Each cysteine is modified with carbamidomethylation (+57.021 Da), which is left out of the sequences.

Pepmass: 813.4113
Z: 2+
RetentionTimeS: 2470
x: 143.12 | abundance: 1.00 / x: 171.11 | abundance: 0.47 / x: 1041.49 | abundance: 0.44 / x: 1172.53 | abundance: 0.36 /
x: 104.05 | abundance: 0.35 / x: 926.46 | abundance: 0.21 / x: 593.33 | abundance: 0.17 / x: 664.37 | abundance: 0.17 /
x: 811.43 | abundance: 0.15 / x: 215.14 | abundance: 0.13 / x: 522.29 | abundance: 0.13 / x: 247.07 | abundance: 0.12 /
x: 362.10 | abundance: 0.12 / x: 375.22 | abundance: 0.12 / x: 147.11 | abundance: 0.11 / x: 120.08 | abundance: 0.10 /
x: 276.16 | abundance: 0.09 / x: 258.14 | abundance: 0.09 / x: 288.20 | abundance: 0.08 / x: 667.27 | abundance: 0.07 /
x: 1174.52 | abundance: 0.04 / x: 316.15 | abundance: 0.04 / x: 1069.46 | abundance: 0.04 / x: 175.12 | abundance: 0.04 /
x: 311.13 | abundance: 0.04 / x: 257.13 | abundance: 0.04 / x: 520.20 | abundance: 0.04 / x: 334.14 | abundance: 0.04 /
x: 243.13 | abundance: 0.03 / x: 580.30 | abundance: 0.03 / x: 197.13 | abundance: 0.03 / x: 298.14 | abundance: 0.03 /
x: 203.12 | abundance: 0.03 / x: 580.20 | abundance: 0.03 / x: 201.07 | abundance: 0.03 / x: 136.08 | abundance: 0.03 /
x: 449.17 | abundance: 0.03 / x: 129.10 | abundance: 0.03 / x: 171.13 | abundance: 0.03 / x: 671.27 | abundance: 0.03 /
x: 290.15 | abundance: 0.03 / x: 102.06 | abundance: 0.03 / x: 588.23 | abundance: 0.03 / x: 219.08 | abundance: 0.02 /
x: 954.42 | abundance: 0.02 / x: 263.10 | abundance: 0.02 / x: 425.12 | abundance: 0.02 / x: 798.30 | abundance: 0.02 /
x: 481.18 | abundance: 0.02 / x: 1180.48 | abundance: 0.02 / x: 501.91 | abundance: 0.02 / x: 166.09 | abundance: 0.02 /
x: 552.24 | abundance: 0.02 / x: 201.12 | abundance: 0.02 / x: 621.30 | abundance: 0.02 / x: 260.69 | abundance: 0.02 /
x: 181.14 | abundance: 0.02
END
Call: (+42.01)-LKAVMDDFAAFVEK
Conf.: 70%
Competing matches: LK(+42.01)AVMDDFAAFVEK, 20%
Localization is not certain.
From protein: Albumin (ALB, P02768)
Position in protein: 568-581
Taxon: Homo sapiens
Precursor neutral mass: 1624.808 Da
Interpreted peaks under the best match:
| m/z | ion |
|---|---|
| 102.06 | immonium E |
| 104.05 | immonium M |
| 120.08 | immonium F |
| 129.10 | y1-H2O |
| 143.12 | int. AV-CO |
| 147.11 | y1 |
| 171.11 | int. AV |
| 219.08 | int. MD-CO |
| 247.07 | int. MD |
| 258.14 | y2-H2O |
| 263.10 | int. DF |
| 276.16 | y2 |
| 334.14 | int. DFA |
| 362.10 | int. MDD |
| 375.22 | y3 |
| 449.17 | int. DDFA |
| 522.29 | y4 |
| 593.33 | y5 |
| 664.37 | y6 |
| 811.43 | y7 |
| 926.46 | y8 |
| 1041.49 | y9 |
| 1172.53 | y10 |

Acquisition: The origin of the sample is Homo sapiens. The sample: run type: fraction series; material: post-mortem brain tissue; clinical group: dementia; fraction: ERLIC fraction 21. How were the ions fragmented? By HCD.